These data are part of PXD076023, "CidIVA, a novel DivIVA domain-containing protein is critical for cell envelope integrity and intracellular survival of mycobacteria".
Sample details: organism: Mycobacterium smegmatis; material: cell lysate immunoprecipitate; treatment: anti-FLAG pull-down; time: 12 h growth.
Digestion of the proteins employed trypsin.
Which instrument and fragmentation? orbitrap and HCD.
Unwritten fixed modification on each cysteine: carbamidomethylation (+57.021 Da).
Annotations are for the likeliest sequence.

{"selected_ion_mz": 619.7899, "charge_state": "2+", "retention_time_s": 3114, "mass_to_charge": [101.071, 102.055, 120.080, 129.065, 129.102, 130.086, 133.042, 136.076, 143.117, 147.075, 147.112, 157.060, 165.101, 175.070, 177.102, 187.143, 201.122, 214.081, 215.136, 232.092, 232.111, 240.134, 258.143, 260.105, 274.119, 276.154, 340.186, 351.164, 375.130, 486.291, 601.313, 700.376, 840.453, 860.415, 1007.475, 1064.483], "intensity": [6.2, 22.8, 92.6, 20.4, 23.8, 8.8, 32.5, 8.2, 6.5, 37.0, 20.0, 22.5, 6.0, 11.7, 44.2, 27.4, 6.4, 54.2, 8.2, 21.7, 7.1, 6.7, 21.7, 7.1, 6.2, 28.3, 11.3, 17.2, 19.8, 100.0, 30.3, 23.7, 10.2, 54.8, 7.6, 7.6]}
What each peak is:
147.11: y1 +K
276.15: y2 +E
486.29: y4 +PI
601.31: y5 +D
700.38: y6 +V
860.42: y7 +C
1007.48: y8 +F
175.07: b2 +SS
232.09: b3 +G
129.10: y1-H2O
130.09: y1-NH3
258.14: y2-H2O
157.06: b2-H2O
214.08: b3-H2O
147.08: a2
232.11: int. CV-CO
260.11: int. CV
340.19: int. PIE
375.13: int. CVD
102.06: immonium E
120.08: immonium F
133.04: immonium C(cam)
Sequence: SSGFCVDPIEK (99%)
Modified residues: only the fixed ones
Precursor mass error: +0.3 ppm
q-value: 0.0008
Precursor neutral mass: 1237.565 Da
Order taken from the database: P8-I9